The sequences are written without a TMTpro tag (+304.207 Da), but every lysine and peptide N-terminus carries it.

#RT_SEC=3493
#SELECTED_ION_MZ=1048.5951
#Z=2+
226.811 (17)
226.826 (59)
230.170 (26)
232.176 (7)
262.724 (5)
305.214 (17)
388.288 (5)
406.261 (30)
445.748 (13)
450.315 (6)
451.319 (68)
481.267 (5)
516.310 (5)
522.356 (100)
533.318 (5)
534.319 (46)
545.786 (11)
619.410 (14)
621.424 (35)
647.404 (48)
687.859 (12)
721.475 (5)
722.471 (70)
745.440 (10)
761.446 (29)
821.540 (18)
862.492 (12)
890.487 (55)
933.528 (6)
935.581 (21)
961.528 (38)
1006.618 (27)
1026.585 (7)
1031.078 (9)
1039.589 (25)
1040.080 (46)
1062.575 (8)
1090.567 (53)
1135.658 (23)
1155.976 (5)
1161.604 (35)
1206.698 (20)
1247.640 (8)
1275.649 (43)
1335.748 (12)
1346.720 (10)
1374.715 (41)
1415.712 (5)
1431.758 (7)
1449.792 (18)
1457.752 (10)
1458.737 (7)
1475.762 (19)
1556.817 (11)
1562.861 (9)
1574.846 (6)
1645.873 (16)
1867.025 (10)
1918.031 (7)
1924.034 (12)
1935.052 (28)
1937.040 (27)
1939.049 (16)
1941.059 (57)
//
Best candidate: TQLNEAEANVTVAK [0.99]
Modified residues: only the fixed ones; Mass error: -0.7 ppm; Cleavages seen: 13 of 13; Precursor neutral mass: 2095.176 Da
Peak assignments: y1 (451.319), y2 (522.356), y3 (621.424), y4 (722.471), y5 (821.540), y6 (935.581), y7 (1006.618), y8 (1135.658), y9 (1206.698), y10 (1335.748), y11 (1449.792), y12 (1562.861), b1 (406.261), b2 (534.319), b3 (647.404), b4 (761.446), b5 (890.487), b6 (961.528), b7 (1090.567), b8 (1161.604), b9 (1275.649), b10 (1374.715), b11 (1475.762), b13 (1645.873), b2-H2O (516.310), b11-H2O (1457.752), b11-NH3 (1458.737), b12-H2O (1556.817), a3 (619.410), a5 (862.492), a6 (933.528), a7 (1062.575), a10 (1346.720), prec-H2O(2+) (1039.589), prec-NH3(2+) (1040.080), intact tag (305.214)

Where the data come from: Enzymatic digestion was performed using trypsin. Instrument: Orbitrap Fusion Lumos.